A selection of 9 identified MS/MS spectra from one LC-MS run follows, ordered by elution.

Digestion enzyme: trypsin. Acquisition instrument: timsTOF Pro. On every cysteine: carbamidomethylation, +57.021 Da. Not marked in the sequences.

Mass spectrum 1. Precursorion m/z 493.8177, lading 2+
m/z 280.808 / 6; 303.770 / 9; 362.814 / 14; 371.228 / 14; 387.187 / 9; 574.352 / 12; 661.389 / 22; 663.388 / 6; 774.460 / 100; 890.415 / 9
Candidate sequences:
  VILSGELKK, fairly confident
Ions assigned:
- internal ELK, 371.228
- internal LSGE, 387.187
- y5, 574.352
- y6, 661.389
- y7, 774.460

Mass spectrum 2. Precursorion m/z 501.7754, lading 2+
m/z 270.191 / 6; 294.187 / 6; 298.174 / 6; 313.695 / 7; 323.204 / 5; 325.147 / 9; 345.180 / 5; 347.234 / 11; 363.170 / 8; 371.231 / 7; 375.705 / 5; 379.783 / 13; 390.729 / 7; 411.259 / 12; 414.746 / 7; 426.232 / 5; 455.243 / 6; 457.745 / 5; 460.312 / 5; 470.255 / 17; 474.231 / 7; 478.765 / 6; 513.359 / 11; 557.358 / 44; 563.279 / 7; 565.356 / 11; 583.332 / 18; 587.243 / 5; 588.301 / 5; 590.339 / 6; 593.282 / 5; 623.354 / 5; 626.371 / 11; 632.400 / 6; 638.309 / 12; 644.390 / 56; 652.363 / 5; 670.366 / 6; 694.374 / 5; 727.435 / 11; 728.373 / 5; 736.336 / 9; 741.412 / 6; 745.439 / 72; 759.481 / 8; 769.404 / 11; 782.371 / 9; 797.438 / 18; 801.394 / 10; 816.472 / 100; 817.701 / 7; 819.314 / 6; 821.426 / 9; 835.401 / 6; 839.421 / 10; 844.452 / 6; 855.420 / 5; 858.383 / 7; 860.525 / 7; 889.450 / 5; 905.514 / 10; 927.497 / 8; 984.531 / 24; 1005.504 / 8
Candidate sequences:
  GEATSPLISK, confident
Ions assigned:
- internal SPL, 298.174
- y6-H2O 2+, 313.695
- y3, 347.234
- internal SPLI, 411.259
- y4, 460.312
- y5, 557.358
- y6-H2O, 626.371
- b7-H2O, 638.309
- y6, 644.390
- y7-H2O, 727.435
- a8, 741.412
- y7, 745.439
- b8, 769.404
- y8, 816.472
- y9-H2O, 927.497

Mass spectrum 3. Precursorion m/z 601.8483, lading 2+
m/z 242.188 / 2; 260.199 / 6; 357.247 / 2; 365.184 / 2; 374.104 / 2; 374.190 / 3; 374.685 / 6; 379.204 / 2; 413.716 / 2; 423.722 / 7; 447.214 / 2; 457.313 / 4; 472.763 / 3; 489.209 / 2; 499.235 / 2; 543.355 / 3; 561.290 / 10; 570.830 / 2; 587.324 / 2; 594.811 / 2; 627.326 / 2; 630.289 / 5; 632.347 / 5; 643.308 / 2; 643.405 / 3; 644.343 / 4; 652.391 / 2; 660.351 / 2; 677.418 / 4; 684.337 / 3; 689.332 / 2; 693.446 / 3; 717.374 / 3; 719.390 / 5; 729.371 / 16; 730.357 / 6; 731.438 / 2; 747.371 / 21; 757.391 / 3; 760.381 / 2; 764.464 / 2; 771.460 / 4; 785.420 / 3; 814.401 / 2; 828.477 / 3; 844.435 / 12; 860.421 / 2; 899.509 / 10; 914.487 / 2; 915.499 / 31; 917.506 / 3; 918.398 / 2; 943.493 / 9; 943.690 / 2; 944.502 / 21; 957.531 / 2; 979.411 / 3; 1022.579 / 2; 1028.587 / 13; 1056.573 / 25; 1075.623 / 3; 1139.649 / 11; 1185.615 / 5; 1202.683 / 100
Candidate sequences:
  FRQEVSPVIK, confident
Ions assigned:
- y2, 260.199
- b6-H2O 2+, 365.184
- b6 2+, 374.190
- b7-H2O 2+, 413.716
- y5, 543.355
- a5, 632.347
- b5-NH3, 643.308
- b5, 660.351
- b6-H2O, 729.371
- b6-NH3, 730.357
- b6, 747.371
- y7, 771.460
- b7, 844.435
- y8, 899.509
- a8, 915.499
- b8, 943.493
- a9, 1028.587
- b9, 1056.573
- prec, 1202.683

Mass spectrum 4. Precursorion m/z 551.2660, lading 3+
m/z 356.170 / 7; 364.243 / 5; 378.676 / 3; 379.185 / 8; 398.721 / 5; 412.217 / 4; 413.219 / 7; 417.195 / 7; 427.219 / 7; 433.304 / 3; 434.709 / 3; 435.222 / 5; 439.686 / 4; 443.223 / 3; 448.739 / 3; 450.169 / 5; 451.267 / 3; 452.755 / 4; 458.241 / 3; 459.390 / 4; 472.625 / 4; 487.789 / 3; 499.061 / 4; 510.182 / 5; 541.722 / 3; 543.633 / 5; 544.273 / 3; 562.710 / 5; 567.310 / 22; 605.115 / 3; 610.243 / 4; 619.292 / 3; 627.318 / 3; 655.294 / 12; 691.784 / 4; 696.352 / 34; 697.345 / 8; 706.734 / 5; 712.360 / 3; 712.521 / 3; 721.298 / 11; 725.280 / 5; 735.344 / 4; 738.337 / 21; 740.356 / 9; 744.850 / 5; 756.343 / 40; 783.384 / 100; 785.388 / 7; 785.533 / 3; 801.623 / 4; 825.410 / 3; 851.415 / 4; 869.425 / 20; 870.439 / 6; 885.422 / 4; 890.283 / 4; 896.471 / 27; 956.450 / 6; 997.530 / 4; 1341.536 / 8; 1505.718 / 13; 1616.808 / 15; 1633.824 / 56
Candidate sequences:
  KPDEQGTLSESYGLK, fairly confident
Ions assigned:
- b7 2+, 378.676
- internal LSES, 417.195
- b8 2+, 435.222
- y8 2+, 448.739
- y5, 567.310
- b6, 655.294
- y6, 696.352
- b7-H2O, 738.337
- b14-NH3 2+, 744.850
- b7, 756.343
- y7, 783.384
- b8-H2O, 851.415
- b8, 869.425
- y8, 896.471
- b9, 956.450
- y9, 997.530
- b14, 1505.718

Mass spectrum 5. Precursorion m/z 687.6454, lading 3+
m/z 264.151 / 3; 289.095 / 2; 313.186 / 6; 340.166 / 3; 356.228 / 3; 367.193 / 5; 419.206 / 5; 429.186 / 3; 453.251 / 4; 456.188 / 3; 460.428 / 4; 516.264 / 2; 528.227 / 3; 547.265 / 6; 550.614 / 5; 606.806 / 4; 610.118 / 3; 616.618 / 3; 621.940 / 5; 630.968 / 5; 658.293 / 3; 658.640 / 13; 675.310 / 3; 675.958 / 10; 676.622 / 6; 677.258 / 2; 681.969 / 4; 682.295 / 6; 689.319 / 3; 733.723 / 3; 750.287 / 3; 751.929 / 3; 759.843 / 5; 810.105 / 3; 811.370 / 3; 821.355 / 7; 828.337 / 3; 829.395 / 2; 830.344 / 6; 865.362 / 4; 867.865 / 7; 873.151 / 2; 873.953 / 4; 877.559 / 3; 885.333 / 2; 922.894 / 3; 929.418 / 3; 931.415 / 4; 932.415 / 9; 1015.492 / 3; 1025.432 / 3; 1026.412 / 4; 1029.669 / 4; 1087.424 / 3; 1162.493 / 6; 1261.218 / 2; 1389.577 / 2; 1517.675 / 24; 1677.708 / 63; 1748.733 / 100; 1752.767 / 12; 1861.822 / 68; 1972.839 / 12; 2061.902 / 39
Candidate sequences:
  AQLACGNLAHGFAACGAEDK, fairly confident
Ions assigned:
- internal ACG, 289.095
- b3, 313.186
- b4-NH3, 367.193
- b11 2+, 547.265
- prec-NH3 3+, 681.969
- b8-NH3, 811.370
- y16-H2O 2+, 830.344
- y18-NH3 2+, 922.894
- y18 2+, 931.415
- y10, 1025.432
- y11, 1162.493
- y15, 1517.675
- y16, 1677.708
- y17, 1748.733
- y18, 1861.822
- y19-NH3, 1972.839

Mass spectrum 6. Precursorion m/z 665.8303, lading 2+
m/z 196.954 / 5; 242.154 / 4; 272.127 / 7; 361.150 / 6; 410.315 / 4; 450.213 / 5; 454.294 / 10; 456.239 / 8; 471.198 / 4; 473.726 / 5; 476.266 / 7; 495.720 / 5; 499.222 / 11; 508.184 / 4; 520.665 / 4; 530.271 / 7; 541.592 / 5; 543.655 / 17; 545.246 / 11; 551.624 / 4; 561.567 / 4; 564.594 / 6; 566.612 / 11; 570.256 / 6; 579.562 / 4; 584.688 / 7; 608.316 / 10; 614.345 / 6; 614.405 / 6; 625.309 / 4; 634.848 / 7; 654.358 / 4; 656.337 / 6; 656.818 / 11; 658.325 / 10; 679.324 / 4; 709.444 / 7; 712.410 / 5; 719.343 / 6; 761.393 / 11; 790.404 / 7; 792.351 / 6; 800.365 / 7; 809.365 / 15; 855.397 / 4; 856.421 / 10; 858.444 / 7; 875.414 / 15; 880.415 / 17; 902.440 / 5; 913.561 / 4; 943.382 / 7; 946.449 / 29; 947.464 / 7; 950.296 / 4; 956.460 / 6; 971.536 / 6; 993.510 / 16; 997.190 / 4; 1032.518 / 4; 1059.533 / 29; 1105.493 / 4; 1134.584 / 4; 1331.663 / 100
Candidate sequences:
  DGVIADFHVTEK, fairly confident
Ions assigned:
- b5, 456.239
- y8 2+, 473.726
- y4, 476.266
- internal DFHV, 499.222
- y9 2+, 530.271
- y11 2+, 608.316
- prec-H2O 2+, 656.818
- b8, 855.397
- y7, 875.414
- y8, 946.449
- y9, 1059.533

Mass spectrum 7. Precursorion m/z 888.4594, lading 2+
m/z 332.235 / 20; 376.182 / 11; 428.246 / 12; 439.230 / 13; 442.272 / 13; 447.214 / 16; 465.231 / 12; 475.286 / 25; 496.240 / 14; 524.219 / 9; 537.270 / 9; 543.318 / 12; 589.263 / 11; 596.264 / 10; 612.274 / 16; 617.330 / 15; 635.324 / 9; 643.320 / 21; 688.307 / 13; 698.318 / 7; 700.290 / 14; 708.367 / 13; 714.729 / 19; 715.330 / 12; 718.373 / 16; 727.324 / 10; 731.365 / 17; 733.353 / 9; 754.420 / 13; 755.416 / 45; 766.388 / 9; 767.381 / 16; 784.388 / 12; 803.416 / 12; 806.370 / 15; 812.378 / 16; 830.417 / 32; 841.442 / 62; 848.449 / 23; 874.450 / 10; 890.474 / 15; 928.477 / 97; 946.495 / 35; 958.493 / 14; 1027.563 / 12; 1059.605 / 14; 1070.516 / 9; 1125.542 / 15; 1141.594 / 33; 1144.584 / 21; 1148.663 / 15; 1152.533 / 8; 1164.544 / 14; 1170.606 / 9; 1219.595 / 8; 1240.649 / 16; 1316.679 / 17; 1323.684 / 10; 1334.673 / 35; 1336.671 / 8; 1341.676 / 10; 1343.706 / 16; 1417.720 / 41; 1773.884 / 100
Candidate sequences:
  ASYITVNVSSPNTPGLR, confident
Ions assigned:
- internal ITVN, 428.246
- y4, 442.272
- internal SYIT, 465.231
- y5, 543.318
- b6-H2O, 617.330
- b6, 635.324
- b7-H2O, 731.365
- y7, 754.420
- y8, 841.442
- b8, 848.449
- y9, 928.477
- y10, 1027.563
- y11, 1141.594
- y12, 1240.649
- y13-H2O, 1323.684
- b13, 1334.673

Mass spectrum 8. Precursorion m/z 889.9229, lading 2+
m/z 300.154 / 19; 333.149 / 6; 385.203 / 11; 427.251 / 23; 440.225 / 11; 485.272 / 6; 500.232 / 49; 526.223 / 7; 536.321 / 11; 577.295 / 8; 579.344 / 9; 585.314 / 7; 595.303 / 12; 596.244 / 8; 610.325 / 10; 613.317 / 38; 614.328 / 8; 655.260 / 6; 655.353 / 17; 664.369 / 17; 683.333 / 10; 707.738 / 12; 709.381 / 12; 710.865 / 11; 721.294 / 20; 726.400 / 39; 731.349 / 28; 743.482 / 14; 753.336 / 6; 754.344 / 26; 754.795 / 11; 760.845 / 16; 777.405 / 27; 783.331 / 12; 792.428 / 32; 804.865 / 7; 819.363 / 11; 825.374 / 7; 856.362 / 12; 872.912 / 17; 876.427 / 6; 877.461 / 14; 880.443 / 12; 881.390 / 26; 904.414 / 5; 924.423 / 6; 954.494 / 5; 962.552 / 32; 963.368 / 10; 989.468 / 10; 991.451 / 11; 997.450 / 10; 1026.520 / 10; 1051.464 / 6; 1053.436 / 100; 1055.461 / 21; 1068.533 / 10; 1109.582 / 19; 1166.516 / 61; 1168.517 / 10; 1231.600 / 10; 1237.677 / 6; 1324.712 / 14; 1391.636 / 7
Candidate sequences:
  LDAAELLGNEADQYEK, fairly confident
Ions assigned:
- b3, 300.154
- internal AAEL, 385.203
- internal AELL, 427.251
- b5, 500.232
- b6-H2O, 595.303
- b6, 613.317
- b7, 726.400
- y13-H2O 2+, 731.349
- y6, 753.336
- b9-NH3, 880.443
- y9, 1053.436
- y10, 1166.516
- y12-NH3, 1391.636

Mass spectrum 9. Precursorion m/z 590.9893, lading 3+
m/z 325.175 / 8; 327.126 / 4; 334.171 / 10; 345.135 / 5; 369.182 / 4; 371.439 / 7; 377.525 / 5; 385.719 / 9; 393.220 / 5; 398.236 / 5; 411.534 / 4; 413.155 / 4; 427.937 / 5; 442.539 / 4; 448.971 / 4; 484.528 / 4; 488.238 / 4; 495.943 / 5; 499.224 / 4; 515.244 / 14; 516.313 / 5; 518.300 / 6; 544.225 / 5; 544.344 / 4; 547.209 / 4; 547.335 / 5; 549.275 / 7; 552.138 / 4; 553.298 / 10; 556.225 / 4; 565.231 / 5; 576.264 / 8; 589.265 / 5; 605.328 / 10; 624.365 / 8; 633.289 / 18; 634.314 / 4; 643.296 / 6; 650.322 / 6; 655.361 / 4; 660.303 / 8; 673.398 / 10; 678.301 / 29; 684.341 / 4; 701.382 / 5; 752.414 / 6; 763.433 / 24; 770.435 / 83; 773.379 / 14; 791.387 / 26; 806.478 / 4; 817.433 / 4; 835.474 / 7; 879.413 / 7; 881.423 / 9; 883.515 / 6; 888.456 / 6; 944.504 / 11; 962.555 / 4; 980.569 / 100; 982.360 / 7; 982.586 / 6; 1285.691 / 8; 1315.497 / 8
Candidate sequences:
  SADALGYIPLPENVIAK, confident
Ions assigned:
- b4-H2O, 327.126
- internal LGY, 334.171
- b4, 345.135
- y7 2+, 385.719
- internal NVIA, 398.236
- b6, 515.244
- y5, 544.344
- y10 2+, 547.335
- internal PENVI, 553.298
- y6-H2O, 655.361
- b7-H2O, 660.303
- y6, 673.398
- b7, 678.301
- y7-H2O, 752.414
- y7, 770.435
- b8-H2O, 773.379
- b8, 791.387
- y8, 883.515
- b9, 888.456
- y9-H2O, 962.555
- y9, 980.569